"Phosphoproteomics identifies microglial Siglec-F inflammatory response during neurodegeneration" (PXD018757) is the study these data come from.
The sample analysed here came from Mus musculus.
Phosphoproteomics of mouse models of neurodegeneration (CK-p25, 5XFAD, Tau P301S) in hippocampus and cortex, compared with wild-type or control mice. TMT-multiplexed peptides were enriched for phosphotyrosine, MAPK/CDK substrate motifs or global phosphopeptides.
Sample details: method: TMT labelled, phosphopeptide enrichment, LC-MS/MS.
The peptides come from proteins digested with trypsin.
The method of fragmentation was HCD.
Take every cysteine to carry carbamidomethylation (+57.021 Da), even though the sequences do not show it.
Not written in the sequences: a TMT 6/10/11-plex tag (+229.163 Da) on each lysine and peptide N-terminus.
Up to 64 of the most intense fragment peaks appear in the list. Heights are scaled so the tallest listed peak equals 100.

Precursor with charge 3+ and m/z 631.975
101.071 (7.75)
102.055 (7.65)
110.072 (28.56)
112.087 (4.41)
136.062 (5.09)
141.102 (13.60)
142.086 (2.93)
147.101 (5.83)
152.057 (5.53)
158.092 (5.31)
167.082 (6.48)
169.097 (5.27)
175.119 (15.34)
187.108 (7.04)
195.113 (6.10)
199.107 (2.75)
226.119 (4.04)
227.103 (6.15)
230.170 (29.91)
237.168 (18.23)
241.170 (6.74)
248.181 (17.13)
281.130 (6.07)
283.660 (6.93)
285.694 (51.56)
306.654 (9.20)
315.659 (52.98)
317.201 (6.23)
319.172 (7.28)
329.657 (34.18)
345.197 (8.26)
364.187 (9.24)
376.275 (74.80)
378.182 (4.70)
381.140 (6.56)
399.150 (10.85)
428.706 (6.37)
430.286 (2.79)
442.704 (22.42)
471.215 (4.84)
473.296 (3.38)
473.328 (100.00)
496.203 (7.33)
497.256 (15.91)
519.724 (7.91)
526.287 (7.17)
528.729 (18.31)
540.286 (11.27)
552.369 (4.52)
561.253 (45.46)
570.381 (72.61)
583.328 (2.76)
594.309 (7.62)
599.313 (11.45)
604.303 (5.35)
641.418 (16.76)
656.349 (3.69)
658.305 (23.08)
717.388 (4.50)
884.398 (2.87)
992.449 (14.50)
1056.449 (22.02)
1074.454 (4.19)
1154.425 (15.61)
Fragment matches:
mz,ion
376.275,y1
473.328,y2
237.168,y2++
570.381,y3
285.694,y3++
641.418,y4
345.197,b1
1154.425,b8
552.369,y3-H2O
561.253,b3-H3PO4
658.305,b4-H3PO4
884.398,b6-H3PO4
1056.449,b8-H3PO4
317.201,a1
599.313,parent-H3PO4+++
141.102,AP-CO internal
169.097,AP internal
195.113,PP internal
199.107,PE-CO internal
227.103,PE internal
399.150,PEGD internal
496.203,PPEGD internal
102.055,E immonium
230.170,tag ion
What it could be: {"DM(ox)S(ph)PPEGDVAPPK": 0.99}
Calculated monoisotopic mass: 1892.8997 Da | Bond coverage: 6 of 12 | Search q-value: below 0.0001 | Protein match: Capping protein inhibiting regulator of actin like (Cracdl, E9Q3M9) | Organism: Mus musculus | Measured neutral mass: 1892.903 Da | Order not fixed by the main ion series: M2-D8